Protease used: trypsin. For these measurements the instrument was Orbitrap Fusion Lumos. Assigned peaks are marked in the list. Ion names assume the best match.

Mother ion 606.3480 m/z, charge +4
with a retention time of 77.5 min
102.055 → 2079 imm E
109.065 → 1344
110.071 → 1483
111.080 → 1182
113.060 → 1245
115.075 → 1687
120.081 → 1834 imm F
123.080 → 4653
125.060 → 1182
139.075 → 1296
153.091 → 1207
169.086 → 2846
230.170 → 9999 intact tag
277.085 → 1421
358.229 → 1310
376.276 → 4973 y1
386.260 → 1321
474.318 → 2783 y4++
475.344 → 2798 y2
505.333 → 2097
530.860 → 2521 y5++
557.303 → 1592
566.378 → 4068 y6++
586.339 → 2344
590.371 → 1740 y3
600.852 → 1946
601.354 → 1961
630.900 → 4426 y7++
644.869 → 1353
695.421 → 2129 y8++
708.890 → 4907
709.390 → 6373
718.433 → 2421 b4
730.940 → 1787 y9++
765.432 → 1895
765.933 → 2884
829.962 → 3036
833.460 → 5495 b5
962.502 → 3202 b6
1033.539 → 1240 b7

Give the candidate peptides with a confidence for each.
(+229.16)-IFDIDEAEEAIK(+229.16)DVK(+229.16)
Probability correct: 0.99

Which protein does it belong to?
Eukaryotic translation initiation factor 2 subunit 2 (Eif2s2, Q99L45), residues 88 to 102.

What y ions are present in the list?
y1, y2, y3, y4, y5, y6, y7, y8 and y9.

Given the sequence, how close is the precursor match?
Computed m/z 606.3476, giving +0.7 ppm error.